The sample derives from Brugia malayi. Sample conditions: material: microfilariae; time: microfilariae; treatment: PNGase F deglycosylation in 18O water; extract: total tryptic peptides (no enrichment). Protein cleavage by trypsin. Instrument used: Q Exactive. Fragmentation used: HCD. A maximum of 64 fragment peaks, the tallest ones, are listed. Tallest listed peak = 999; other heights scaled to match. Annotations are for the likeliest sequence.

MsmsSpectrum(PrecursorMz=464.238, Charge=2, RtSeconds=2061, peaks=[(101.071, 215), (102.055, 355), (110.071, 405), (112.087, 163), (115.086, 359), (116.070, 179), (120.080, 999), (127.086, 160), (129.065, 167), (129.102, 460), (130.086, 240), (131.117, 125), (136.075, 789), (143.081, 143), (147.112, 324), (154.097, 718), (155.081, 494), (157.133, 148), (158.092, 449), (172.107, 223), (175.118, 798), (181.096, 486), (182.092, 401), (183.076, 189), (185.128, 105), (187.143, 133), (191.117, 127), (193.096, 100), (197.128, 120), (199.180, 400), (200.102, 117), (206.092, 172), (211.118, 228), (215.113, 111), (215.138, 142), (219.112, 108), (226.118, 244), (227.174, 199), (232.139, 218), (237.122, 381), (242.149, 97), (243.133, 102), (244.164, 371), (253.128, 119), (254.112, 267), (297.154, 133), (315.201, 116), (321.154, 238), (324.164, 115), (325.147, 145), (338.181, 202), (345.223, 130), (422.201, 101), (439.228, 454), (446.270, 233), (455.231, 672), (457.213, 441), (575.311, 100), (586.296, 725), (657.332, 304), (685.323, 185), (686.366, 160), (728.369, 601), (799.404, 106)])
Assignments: 101.071: a1, 112.087: R-NH3 immonium, 115.086: AA-CO internal, 120.080: F immonium, 136.075: Y immonium, 143.081: AA internal, 158.092: y1-NH3, 172.107: a2, 175.118: y1, 182.092: b2-H2O, 183.076: b2-NH3, 191.117: AF-CO internal, 200.102: b2, 219.112: AF internal, 253.128: b3-H2O, 254.112: b3-NH3, 321.154: y2-NH3, 324.164: b4-H2O, 325.147: b4-NH3, 338.181: y2, 422.201: y3-NH3, 439.228: y3, 455.231: p-H2O²⁺, 586.296: y4, 657.332: y5, 728.369: y6, 799.404: y7
Candidate: QAAAFTYR, probability 99%
Mods: none
Bond coverage: 7 of 7
Species: Brugia malayi
Neutral mass: 926.461 Da